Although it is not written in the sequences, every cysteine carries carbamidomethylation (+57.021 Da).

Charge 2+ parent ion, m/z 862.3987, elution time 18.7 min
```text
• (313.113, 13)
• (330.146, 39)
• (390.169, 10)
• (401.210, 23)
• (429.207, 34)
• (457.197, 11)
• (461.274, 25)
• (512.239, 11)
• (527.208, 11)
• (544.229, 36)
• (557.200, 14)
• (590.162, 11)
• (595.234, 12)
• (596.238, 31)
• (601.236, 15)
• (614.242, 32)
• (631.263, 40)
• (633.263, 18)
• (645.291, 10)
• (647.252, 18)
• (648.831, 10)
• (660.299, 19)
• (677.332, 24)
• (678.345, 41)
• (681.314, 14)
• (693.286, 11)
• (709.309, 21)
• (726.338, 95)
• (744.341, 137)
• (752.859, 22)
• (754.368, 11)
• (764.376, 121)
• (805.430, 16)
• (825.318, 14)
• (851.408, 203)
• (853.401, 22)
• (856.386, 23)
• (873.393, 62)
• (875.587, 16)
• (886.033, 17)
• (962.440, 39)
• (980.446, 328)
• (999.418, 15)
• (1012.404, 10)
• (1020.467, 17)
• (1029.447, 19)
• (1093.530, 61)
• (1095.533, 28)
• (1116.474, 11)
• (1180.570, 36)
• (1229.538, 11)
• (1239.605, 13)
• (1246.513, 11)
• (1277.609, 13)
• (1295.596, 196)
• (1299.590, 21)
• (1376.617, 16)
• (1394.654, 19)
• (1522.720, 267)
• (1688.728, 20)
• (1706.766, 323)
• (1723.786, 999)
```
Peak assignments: 461.274 [y4], 764.376 [y7 +SSE], 851.408 [y8 +S], 980.446 [y9 +E], 1093.530 [y10 +I], 1180.570 [y11 +S], 1295.596 [y12 +D], 1394.654 [y13 +V], 1522.720 [y14 +Q], 330.146 [b3 +SNQ], 429.207 [b4 +V], 544.229 [b5 +D], 631.263 [b6 +S], 744.341 [b7 +I], 873.393 [b8 +E], 962.440 [y9-18], 1277.609 [y12-18], 752.859 [y14-18^2], 313.113 [b3-17], 527.208 [b5-17], 614.242 [b6-17], 726.338 [b7-18], 1029.447 [b10-18], 1116.474 [b11-18], 1246.513 [b12-17], 401.210 [a4], 853.401 [parent-18^2], 1723.786 [parent]
Best candidate: SNQVDSIESSSENSLK
Probability: 0.99
Modified residues: none; Elemental formula: C68H114N20O32; Calculated mass: 1722.7908 Da; Error: -4.6 ppm; Bonds covered: 9 of 15; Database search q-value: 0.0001; Source protein: Ribosomal protein S2 (PDIGIT_LOCUS11620, A0A9W4ULR0); Organism: Periconia digitata; Neutral mass: 1722.783 Da; Specificity: one end was not made by the enzyme

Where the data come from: Organism(s): Periconia digitata. Conditions of this sample: strain: Y3 (CNCM I-4278); material: mycelium. The protein sample was treated with trypsin for digestion. The instrument used was timsTOF Pro.